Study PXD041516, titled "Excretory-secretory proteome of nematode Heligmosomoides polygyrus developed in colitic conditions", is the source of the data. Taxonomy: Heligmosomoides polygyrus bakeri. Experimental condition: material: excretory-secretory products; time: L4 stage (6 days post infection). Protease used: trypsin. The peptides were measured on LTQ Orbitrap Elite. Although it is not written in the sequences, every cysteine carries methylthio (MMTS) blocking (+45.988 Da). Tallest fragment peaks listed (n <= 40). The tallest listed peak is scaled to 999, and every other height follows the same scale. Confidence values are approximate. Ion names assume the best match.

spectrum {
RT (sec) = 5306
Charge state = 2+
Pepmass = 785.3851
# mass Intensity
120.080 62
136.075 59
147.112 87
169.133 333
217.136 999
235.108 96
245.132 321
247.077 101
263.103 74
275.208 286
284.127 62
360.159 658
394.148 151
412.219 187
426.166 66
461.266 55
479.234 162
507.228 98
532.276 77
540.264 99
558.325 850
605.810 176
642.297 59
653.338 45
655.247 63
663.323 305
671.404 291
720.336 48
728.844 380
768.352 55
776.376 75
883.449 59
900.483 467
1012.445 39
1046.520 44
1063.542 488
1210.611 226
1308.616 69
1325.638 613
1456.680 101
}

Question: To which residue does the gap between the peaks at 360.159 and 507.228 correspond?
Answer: It works out to 147.069, which fits phenylalanine (F) (residue mass 147.068).

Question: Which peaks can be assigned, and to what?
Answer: 147.112 = y1 | 275.208 = y2 | 558.325 = y5 | 671.404 = y6 | 900.483 = y8 | 1063.542 = y9 | 532.276 = y9²⁺ | 1210.611 = y10 | 605.810 = y10²⁺ | 1325.638 = y11 | 663.323 = y11²⁺ | 1456.680 = y12 | 728.844 = y12²⁺ | 245.132 = b2 | 360.159 = b3 | 507.228 = b4 | 1012.445 = b8 | 883.449 = y8-NH3 | 1046.520 = y9-NH3 | 1308.616 = y11-NH3 | 720.336 = y12-NH3²⁺ | 217.136 = a2 | 479.234 = a4 | 776.376 = precursor-H2O²⁺ | 235.108 = internal-DF-CO | 263.103 = internal-DF | 284.127 = internal-PAD | 412.219 = internal-PADK | 426.166 = internal-DFY | 120.080 = F immonium | 136.075 = Y immonium

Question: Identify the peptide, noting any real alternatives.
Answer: IMDFYNDLPADKK - 99%

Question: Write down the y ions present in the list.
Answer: y1, y2, y5, y6, y8, y9, y10, y11 and y12.

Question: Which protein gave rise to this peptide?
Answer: F-BAR domain-containing protein (HPBE_LOCUS9834, A0A3P7ZEG5), residues 48 to 60.

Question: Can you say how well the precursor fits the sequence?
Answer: Calc. m/z 785.3845, error +0.7 ppm.

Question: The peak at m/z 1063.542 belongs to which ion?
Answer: Peak at m/z 1063.542, assigned y9: the last 9 residues (YNDLPADKK), charge 1+.